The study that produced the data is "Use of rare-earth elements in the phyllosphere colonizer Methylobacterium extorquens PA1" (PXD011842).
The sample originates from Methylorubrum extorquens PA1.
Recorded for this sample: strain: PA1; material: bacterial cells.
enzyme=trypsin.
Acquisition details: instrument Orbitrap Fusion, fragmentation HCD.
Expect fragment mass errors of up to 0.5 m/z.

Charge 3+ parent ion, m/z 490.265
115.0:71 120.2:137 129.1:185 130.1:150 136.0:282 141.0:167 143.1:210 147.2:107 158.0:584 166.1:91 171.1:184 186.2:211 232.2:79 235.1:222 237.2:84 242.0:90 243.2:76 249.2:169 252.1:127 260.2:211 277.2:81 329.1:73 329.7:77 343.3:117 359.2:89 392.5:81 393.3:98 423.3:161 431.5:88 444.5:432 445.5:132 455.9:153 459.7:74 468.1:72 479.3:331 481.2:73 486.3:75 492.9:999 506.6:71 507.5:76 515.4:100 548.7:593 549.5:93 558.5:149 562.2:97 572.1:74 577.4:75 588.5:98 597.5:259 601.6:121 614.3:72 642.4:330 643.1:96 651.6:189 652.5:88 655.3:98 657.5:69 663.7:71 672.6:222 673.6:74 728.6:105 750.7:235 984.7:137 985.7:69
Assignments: y1 = 147.2, y2 = 260.2, y3 = 423.3, y5 = 651.6, y6 = 750.7, y7(2+) = 444.5, y8 = 984.7, y8(2+) = 492.9, y8(3+) = 329.1, y10(2+) = 614.3, y11(2+) = 642.4, b2 = 186.2, b9(2+) = 459.7, y1-H2O = 129.1, y9-H2O(2+) = 548.7, a2 = 158.0, imm(Y) = 136.0, y5+i = 652.5, y8+i = 985.7
Ranking:
1. NAGIEPHVVEYLK - 0.99
Modifications: none | Chemical formula: C67H105N17O20 | Calculated mass: 1467.7722 Da | Bond coverage: 10 of 12 | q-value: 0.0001 | Measured neutral mass: 1467.773 Da | Residues whose order the peaks leave open: N1-A2, I4-E5